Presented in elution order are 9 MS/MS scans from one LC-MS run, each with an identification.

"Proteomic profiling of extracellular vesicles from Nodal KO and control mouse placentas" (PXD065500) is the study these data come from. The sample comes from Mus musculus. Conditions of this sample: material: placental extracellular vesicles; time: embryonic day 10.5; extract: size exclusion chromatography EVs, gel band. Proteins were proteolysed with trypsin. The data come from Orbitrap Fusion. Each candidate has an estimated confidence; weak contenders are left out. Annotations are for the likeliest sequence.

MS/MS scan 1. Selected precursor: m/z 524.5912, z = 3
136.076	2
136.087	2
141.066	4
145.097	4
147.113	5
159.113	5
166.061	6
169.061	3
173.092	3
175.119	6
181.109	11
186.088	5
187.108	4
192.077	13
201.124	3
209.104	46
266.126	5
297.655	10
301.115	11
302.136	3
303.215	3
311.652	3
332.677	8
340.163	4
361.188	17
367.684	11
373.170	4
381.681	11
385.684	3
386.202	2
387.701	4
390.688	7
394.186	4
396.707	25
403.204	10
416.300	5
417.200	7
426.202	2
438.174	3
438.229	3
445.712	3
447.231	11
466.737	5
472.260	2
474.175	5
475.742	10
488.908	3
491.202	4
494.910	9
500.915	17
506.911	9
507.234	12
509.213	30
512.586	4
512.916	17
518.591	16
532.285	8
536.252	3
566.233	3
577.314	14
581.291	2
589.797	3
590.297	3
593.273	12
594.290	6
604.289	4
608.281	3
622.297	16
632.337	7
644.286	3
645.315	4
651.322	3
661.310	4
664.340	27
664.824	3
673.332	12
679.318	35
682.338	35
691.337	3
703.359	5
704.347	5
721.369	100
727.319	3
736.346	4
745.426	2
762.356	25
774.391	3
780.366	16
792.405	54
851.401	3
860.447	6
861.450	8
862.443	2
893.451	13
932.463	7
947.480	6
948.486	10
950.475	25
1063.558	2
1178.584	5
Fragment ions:
ion	m/z
y1	147.113
y2	303.215
y3	416.300
y4	577.314
y5++	332.677
y6	721.369
y6++	361.188
y7	792.405
y7++	396.707
y8	893.451
y8++	447.231
y9	950.475
y9++	475.742
y10	1063.558
y10++	532.285
y11	1178.584
y11++	589.797
y13++	682.338
y14+++	500.915
b2	209.104
b3	266.126
b4	394.186
b5	509.213
b6	622.297
b6++	311.652
b7	679.318
b7++	340.163
b8	780.366
b8++	390.688
b9	851.401
b9++	426.202
y6-H2O	703.359
y6-NH3	704.347
y7-H2O	774.391
y7-H2O++	387.701
y8-H2O++	438.229
y9-H2O	932.463
y9-H2O++	466.737
y12-NH3++	645.315
y13-H2O++	673.332
b5-H2O	491.202
b6-H2O	604.289
b7-H2O	661.310
b8-H2O	762.356
b8-H2O++	381.681
b9-H2O++	417.200
b10-H2O++	445.712
a2	181.109
a7	651.322
p-H2O+++	518.591
TA-CO internal	145.097
TA internal	173.092
GQ internal	186.088
GQD internal	301.115
HGQD internal	438.174
y11++ M+1	590.297
Hits: {"AHGQDLGTAGSC[+58.0055]LRK": "90%"}
Observed mass: 1570.752 Da
Probably mixed in: VSDLTQAANK [z=2] - b2 187.108, b3 302.136, y6 632.337, y7 745.426, y8 860.447, y9 947.480

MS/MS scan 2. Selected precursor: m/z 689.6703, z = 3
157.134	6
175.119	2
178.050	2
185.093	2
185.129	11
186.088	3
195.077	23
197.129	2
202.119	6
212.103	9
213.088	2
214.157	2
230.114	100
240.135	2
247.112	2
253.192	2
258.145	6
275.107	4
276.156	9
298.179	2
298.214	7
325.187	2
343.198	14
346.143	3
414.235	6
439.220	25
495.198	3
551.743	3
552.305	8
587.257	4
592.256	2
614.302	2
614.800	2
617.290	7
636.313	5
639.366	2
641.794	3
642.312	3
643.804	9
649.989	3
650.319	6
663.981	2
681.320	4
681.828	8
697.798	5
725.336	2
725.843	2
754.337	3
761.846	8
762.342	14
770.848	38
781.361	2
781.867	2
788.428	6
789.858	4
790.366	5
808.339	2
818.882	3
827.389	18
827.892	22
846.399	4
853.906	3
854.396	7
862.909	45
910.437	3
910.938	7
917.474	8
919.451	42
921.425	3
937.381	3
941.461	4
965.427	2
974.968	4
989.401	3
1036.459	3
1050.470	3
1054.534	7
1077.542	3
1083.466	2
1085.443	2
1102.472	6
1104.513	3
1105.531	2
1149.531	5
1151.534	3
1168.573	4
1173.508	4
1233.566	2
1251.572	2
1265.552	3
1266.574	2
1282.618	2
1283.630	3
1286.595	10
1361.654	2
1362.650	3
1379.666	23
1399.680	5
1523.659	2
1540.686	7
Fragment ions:
ion	m/z
y2	276.156
y3	439.220
y4	552.305
y6	788.428
y7	917.474
y8	1054.534
y9	1168.573
y10	1282.618
y11	1379.666
y12	1540.686
y12++	770.848
y13++	827.389
y14++	862.909
y15++	919.451
b2	230.114
b3	343.198
b4	414.235
y2-H2O	258.145
y11-NH3	1362.650
y11-NH3++	681.828
y12-NH3	1523.659
y12-H2O++	761.846
y13-NH3++	818.882
y14-H2O++	853.906
y14-NH3++	854.396
y15-H2O++	910.437
y15-NH3++	910.938
y16-NH3++	974.968
b2-H2O	212.103
b2-NH3	213.088
b3-H2O	325.187
a2	202.119
IA-CO internal	157.134
IA internal	185.129
IC[+58.0055]-CO internal	247.112
IC[+58.0055] internal	275.107
IAI internal	298.214
AIC[+58.0055] internal	346.143
NNHE internal	495.198
PNNHE internal	592.256
y12-H2O++ M+1	762.342
y13++ M+1	827.892
y10 M+1	1283.630
Hits: {"TQIAIC[+58.0055]PNNHEVHIYEK": "90%"}
Observed mass: 2065.989 Da

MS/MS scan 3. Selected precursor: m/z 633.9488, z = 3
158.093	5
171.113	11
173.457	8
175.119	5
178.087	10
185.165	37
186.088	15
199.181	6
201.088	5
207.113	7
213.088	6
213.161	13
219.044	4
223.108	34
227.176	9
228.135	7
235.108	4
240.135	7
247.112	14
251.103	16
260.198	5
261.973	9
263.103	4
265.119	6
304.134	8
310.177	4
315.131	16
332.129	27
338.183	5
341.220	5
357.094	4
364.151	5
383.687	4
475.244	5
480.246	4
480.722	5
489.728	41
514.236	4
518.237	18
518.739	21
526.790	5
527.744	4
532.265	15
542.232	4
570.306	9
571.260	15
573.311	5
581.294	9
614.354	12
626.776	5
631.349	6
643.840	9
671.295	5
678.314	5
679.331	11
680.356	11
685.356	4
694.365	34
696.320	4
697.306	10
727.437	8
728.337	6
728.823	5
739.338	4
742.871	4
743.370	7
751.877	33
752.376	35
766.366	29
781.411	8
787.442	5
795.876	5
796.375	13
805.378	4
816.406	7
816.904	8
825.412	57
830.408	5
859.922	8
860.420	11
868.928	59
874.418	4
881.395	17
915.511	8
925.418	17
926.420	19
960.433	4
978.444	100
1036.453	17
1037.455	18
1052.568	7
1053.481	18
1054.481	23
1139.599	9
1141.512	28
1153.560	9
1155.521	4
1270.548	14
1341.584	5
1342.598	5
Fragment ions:
ion	m/z
y1	175.119
y2	338.183
y3	475.244
y4	532.265
y5	679.331
y6	766.366
y6++	383.687
y7	881.395
y8	978.444
y8++	489.728
y9	1141.512
y9++	571.260
y10	1270.548
y11	1341.584
y11++	671.295
b2	171.113
b3	332.129
y1-NH3	158.093
y8-H2O	960.433
y8-H2O++	480.722
y10-H2O++	626.776
b5-NH3	542.232
a3	304.134
NAE internal	315.131
AEY internal	364.151
y11 M+1	1342.598
Hits: {"LGC[+58.0055]INAEYPDSFGHYR": "90%"}
Observed mass: 1898.825 Da

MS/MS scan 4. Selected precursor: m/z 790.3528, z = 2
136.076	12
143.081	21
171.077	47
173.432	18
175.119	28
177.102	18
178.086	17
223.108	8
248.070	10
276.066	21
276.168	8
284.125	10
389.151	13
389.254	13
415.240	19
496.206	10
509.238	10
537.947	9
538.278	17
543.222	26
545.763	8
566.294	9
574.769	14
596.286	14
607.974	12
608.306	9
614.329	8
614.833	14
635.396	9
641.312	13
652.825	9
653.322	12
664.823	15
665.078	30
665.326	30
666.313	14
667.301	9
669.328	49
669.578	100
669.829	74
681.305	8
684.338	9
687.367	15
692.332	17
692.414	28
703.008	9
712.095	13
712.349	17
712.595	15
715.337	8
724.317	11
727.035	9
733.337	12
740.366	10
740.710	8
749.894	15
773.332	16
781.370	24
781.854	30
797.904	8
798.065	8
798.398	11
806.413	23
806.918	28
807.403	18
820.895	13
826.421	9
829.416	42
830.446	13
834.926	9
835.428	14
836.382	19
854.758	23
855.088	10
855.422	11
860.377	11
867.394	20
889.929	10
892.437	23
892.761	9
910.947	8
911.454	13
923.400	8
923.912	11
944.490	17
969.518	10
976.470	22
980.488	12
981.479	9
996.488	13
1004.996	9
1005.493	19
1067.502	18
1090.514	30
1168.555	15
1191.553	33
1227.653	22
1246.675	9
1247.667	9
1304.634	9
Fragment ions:
ion	m/z
y1	175.119
y2	276.168
y3	389.254
y6	692.332
y7	829.416
y8	976.470
y9	1090.514
y9++	545.763
y10	1191.553
y10++	596.286
y11	1304.634
y11++	652.825
y12++	733.337
b2	276.066
b3	389.151
a2	248.070
p-NH3++	781.854
y11++ M+1	653.322
Hits: {"NC[+58.0055]LTNFHGMDLTR": "90%"}
Observed mass: 1578.691 Da

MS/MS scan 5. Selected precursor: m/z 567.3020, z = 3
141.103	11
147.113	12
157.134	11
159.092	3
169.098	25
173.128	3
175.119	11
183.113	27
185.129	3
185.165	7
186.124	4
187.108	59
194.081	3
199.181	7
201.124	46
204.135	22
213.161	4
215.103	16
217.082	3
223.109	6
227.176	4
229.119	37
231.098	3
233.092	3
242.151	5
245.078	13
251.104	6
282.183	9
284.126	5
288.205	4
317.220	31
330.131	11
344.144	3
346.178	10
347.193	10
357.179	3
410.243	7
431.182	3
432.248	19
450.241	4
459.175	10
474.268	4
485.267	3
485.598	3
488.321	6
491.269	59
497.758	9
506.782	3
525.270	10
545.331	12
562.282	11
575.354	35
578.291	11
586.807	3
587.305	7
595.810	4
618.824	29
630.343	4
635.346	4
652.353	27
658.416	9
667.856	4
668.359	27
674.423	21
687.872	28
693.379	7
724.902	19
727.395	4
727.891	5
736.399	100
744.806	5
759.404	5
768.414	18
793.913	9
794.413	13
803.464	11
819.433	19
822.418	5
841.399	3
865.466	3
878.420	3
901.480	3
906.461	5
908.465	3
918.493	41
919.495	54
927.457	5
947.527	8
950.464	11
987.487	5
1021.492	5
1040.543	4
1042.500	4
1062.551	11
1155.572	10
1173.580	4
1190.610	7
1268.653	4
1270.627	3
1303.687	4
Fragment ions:
ion	m/z
y1	147.113
y2	204.135
y3	317.220
y4	432.248
y5	545.331
y6	658.416
y7	819.433
y8	947.527
y8++	474.268
y9	1062.551
y10	1190.610
y10++	595.810
y11	1303.687
y11++	652.353
y12++	687.872
y13++	736.399
y13+++	491.269
y14++	793.913
b2	229.119
b9	1042.500
b10	1155.572
b10++	578.291
b11	1268.653
y2-H2O	186.124
y2-NH3	187.108
y10-NH3	1173.580
y10-H2O++	586.807
y13-H2O++	727.395
y13-NH3++	727.891
a2	201.124
PA-CO internal	141.103
AL-CO internal	157.134
PA internal	169.098
AL internal	185.129
LI-CO internal	199.181
LI internal	227.176
LQ internal	242.151
PAL internal	282.183
DPA internal	284.126
LQD internal	357.179
PALQ internal	410.243
LQDK internal	485.267
PALQD internal	525.270
y14++ M+1	794.413
Hits: {"LDPALQDKC[+58.0055]LIDLGK": "90%"}
Observed mass: 1698.884 Da

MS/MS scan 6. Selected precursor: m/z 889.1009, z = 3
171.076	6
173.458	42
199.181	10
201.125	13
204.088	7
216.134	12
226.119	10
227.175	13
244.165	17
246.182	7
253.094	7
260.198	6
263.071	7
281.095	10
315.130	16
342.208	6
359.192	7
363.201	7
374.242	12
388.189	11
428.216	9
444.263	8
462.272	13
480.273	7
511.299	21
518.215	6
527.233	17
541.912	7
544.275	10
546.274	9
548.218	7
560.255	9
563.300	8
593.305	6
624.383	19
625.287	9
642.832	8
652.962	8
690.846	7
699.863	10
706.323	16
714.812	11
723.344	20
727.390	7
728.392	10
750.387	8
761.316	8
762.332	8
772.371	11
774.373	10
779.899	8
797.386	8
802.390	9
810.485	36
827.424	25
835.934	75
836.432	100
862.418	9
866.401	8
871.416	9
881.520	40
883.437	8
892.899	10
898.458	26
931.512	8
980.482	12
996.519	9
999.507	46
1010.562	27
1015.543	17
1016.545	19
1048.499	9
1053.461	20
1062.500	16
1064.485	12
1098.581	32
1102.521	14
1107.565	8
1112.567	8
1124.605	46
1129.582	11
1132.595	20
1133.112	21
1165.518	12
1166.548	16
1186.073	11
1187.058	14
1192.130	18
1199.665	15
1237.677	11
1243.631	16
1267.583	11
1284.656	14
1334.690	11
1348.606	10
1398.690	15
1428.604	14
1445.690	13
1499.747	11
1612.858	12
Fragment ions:
ion	m/z
y2	260.198
y3	374.242
y4	511.299
y5	624.383
y7	810.485
y8	881.520
y9	1010.562
y10	1124.605
y11	1237.677
y12	1398.690
y12++	699.863
y13	1499.747
y13++	750.387
y14	1612.858
y17++	980.482
y19++	1102.521
b3	363.201
b4	462.272
b9	1053.461
b9++	527.233
b10	1166.548
b11	1267.583
b12	1428.604
b12++	714.812
b15++	892.899
y10-NH3	1107.565
y12-H2O++	690.846
y15-H2O++	862.418
y16-NH3++	898.458
b4-H2O	444.263
b9-H2O++	518.215
b11-H2O++	625.287
b13-H2O++	762.332
p-NH3+++	883.437
NEA internal	315.130
LNEA internal	428.216
Hits: {"FSKVEDM[+15.9949]AELTC[+58.0055]LNEASVLHNLK": "90%"}
Observed mass: 2664.281 Da

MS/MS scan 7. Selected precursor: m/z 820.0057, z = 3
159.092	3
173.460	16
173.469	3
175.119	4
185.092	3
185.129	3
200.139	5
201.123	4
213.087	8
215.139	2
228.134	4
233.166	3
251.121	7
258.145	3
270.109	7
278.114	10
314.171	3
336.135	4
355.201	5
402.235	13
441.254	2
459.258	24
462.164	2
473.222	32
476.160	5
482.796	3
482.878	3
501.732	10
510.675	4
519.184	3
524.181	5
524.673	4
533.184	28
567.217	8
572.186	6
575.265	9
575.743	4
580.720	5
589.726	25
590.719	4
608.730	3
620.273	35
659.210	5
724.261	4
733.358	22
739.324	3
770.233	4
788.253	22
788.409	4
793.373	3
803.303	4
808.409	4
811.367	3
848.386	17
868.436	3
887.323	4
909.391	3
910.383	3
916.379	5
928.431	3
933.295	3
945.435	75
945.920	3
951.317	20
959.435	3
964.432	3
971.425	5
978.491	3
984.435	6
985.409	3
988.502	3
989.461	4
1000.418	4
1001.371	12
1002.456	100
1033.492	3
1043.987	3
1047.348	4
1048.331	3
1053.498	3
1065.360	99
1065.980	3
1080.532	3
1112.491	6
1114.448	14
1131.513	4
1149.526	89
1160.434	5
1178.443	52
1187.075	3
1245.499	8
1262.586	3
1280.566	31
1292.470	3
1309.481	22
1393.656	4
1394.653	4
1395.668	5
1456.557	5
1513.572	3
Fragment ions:
ion	m/z
y4	402.235
y5	459.258
y6	620.273
y7	733.358
y8	848.386
y9	945.435
y9++	473.222
y10	1002.456
y10++	501.732
y11	1149.526
y11++	575.265
y12	1280.566
y13	1393.656
b6	659.210
b7	788.253
b8	951.317
b8++	476.160
b9	1065.360
b9++	533.184
b10	1178.443
b10++	589.726
b11	1309.481
b12	1456.557
b13	1513.572
y11-H2O	1131.513
b3-CH4SO	336.135
b7-CH4SO	724.261
b8-CH4SO	887.323
b9-CH4SO	1001.371
b9-H2O	1047.348
b9-NH3	1048.331
b9-H2O++	524.181
b9-NH3++	524.673
b10-CH4SO	1114.448
b10-H2O	1160.434
b10-H2O++	580.720
b11-CH4SO	1245.499
b11-NH3	1292.470
PD-CO internal	185.092
NI-CO internal	200.139
PD internal	213.087
NI internal	228.134
GPD internal	270.109
YN internal	278.114
y13 M+1	1394.653
y13 M+2	1395.668
Hits: {"DM[+15.9949]HGDSEYNIMFGPDIC[+58.0055]GPGTK": "90%"}
Observed mass: 2456.995 Da

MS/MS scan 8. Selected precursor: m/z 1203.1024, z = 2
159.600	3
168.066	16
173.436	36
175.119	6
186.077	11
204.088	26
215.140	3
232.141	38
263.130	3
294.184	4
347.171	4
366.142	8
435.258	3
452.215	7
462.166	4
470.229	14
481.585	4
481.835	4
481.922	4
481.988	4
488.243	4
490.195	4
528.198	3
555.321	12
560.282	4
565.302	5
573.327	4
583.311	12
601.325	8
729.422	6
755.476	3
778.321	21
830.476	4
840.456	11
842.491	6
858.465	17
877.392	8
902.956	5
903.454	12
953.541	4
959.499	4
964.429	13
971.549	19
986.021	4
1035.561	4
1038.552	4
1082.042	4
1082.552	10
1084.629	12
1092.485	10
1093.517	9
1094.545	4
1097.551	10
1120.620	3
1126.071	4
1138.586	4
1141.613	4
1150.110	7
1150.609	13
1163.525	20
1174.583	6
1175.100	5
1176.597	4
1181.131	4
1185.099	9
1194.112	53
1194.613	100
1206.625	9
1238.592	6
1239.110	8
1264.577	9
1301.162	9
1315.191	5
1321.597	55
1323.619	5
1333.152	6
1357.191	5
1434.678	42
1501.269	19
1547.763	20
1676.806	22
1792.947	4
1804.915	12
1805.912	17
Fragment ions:
ion	m/z
y1	175.119
y2	232.141
y3	347.171
y5	560.282
y7	778.321
y8	877.392
y9	964.429
y10	1092.485
y11	1163.525
y12	1264.577
y13	1321.597
y14	1434.678
y15	1547.763
y16	1676.806
y17	1804.915
y17++	902.956
y18++	959.499
y21++	1082.042
y22++	1138.586
b5	488.243
b6	601.325
b7	729.422
b8	858.465
b9	971.549
b10	1084.629
b5-H2O	470.229
b6-H2O	583.311
b8-H2O	840.456
b9-H2O	953.541
a2	215.140
a6	573.327
a8	830.476
p-H2O++	1194.112
p-NH3++	1194.613
y21++ M+1	1082.552
y17 M+1	1805.912
Hits: {"ELSGTIKEILGTAQSVGC[+58.0055]NVDGR": "90%"}
Observed mass: 2404.190 Da

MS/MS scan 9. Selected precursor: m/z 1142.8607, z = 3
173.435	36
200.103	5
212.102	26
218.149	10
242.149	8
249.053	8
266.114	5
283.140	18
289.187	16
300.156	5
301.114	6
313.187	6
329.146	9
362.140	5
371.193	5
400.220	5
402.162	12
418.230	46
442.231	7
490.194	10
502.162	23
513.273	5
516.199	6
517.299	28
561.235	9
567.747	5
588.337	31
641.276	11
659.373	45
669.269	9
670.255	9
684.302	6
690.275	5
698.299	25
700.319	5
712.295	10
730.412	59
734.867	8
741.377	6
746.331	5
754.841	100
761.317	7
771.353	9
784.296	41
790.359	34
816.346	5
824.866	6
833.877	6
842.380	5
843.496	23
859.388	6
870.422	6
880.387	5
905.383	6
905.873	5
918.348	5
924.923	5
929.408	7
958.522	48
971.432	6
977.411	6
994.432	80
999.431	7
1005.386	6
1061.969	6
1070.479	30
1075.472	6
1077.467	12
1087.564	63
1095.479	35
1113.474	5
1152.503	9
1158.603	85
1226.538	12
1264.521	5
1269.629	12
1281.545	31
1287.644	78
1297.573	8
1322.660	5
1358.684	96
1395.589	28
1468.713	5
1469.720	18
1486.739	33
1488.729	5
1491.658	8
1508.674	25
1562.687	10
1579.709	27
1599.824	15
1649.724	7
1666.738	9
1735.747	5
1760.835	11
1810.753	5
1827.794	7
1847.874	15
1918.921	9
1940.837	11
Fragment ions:
ion	m/z
y2	218.149
y3	289.187
y4	418.230
y5	517.299
y6	588.337
y7	659.373
y8	730.412
y9	843.496
y10	958.522
y11	1087.564
y12	1158.603
y13	1287.644
y14	1358.684
y15	1486.739
y16	1599.824
y17	1760.835
y18	1847.874
y19	1918.921
b2	212.102
b3	283.140
b6	669.269
b7	784.296
b9	994.432
b10	1095.479
b11	1152.503
b12	1281.545
b13	1395.589
b14	1508.674
b15	1579.709
b16	1666.738
b18	1940.837
y4-H2O	400.220
y13-H2O	1269.629
y15-NH3	1469.720
y15-H2O++	734.867
b3-NH3	266.114
b9-NH3	977.411
b10-H2O	1077.467
b12-NH3	1264.521
b14-NH3	1491.658
b15-NH3	1562.687
b16-NH3	1649.724
a6	641.276
QA internal	200.103
LQ internal	242.149
SC[+58.0055] internal	249.053
DIA internal	300.156
GEN internal	301.114
LQA internal	313.187
QAE internal	329.146
SC[+58.0055]L internal	362.140
DIAA internal	371.193
TGEN internal	402.162
LQAE internal	442.231
SC[+58.0055]LQ internal	490.194
PC[+58.0055]QD internal	502.162
PAPC[+58.0055]QD internal	670.255
PC[+58.0055]QDPI internal	712.295
Hits: {"NPAPC[+58.0055]QDPITGENLASC[+58.0055]LQAEAEDIAAAVEAAK": "85%"}
Observed mass: 3425.560 Da